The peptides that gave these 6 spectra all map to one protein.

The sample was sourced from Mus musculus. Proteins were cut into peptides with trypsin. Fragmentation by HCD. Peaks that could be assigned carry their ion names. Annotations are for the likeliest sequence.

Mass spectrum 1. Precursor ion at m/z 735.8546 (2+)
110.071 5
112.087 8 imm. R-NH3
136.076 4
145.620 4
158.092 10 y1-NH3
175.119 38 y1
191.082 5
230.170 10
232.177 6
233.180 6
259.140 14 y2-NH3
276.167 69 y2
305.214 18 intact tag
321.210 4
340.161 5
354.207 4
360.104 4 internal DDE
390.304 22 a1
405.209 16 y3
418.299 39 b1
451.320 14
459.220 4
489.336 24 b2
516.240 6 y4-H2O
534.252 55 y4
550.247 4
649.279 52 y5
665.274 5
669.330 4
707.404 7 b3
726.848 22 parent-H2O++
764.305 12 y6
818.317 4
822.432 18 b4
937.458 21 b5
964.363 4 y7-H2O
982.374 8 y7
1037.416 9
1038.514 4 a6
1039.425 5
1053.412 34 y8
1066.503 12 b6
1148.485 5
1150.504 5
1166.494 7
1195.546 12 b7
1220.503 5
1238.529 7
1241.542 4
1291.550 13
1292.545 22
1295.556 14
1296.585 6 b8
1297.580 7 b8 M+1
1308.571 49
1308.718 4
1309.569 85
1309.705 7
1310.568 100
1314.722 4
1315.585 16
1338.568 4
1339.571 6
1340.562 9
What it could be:
- [TMTpro]-IAW[Dioxidation]DDEETR: 0.90

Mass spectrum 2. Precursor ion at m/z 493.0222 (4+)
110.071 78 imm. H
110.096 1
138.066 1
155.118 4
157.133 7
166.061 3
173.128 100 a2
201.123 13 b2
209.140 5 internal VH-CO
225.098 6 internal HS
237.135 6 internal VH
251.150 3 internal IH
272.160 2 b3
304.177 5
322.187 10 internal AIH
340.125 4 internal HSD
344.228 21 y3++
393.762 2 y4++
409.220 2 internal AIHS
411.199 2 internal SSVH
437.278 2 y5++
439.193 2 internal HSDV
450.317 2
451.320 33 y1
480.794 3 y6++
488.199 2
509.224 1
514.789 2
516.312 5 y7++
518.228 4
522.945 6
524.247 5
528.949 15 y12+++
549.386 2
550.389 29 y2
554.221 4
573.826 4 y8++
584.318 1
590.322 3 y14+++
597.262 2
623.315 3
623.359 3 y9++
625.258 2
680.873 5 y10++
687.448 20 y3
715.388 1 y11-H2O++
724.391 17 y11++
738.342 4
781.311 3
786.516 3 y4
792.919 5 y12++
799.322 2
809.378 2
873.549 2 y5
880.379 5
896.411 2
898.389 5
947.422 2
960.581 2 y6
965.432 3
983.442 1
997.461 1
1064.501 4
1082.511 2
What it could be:
- TVAIHSDVDASSVHVK[TMTpro]: 0.99

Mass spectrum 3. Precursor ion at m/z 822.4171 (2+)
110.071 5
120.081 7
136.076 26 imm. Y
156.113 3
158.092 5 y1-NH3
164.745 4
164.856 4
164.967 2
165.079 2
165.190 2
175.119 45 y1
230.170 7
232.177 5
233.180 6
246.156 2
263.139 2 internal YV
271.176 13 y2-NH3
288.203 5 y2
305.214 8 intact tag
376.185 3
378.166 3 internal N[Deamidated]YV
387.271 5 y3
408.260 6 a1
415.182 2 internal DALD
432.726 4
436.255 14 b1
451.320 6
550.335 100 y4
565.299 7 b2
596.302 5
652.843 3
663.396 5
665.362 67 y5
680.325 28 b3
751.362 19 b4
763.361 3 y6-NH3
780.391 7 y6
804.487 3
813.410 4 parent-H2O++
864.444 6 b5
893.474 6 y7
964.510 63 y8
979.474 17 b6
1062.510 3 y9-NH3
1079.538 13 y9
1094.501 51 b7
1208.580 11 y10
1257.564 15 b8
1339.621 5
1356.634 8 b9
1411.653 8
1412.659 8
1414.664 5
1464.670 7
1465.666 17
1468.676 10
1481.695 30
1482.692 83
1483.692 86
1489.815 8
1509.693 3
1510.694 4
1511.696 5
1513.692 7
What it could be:
- [TMTpro]-MEDALDN[Deamidated]YVIR: 0.99

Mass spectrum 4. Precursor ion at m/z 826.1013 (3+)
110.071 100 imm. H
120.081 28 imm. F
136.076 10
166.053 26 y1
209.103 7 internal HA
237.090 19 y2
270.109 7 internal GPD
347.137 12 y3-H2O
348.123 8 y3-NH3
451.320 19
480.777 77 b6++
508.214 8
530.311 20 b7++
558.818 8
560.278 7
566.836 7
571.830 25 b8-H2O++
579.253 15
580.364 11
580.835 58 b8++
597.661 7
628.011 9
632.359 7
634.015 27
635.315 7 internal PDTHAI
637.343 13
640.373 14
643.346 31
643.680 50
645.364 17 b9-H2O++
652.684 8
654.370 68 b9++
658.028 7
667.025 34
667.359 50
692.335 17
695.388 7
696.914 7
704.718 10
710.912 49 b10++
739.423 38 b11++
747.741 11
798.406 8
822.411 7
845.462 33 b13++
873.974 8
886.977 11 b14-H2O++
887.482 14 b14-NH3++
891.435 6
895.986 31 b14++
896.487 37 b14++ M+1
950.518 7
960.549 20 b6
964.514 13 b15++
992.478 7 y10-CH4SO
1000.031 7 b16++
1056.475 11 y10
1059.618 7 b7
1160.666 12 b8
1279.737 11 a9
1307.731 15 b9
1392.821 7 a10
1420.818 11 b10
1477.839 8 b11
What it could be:
- [TMTpro]-RLAAEDVTFIGPDTHAIQAM[Oxidation]: 0.99

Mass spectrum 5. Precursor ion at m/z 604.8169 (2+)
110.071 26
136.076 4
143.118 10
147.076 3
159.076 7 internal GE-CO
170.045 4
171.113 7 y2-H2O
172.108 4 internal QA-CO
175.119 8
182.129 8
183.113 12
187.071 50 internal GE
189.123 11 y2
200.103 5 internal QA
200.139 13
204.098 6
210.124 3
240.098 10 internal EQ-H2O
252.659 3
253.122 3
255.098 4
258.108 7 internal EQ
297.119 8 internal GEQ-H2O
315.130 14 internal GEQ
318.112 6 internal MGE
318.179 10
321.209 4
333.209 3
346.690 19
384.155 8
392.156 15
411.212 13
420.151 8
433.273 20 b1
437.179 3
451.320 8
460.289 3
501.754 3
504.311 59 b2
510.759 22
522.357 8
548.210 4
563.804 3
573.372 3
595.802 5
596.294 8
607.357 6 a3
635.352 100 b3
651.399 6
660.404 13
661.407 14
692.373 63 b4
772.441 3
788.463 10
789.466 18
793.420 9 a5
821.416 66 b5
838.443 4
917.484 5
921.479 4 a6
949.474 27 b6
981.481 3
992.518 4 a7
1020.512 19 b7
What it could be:
- [TMTpro]-QAMGEQAVA: 0.99

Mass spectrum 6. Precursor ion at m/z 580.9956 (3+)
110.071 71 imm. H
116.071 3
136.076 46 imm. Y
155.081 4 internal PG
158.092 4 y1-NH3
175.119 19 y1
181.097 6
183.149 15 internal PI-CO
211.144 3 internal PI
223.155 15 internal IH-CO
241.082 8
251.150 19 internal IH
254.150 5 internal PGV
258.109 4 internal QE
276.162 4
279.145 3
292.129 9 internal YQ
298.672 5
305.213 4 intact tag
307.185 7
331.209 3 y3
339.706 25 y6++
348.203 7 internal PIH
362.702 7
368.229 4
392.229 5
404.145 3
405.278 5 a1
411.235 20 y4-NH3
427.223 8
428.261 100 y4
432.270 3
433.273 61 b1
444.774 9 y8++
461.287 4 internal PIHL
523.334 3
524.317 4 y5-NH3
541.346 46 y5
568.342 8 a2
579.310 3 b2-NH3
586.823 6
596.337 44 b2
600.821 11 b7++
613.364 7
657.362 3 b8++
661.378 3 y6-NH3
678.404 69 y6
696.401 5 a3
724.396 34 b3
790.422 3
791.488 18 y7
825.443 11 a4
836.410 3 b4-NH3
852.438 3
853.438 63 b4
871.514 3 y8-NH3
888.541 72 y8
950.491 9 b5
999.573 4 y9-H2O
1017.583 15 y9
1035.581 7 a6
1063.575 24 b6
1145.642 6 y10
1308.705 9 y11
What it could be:
- [TMTpro]-QYQEPIHLPGVR: 0.99

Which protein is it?
Propionyl-CoA carboxylase alpha chain, mitochondrial (Pcca, Q91ZA3).

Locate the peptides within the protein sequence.
TVAIHSDVDASSVHVK (85-100), RLAAEDVTFIGPDTHAIQAM (151-170), IAWDDEETR (227-235), QAMGEQAVA (310-318), QYQEPIHLPGVR (415-426), MEDALDNYVIR (462-472).

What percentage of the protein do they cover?
They account for 77 of the protein's 724 residues (11%).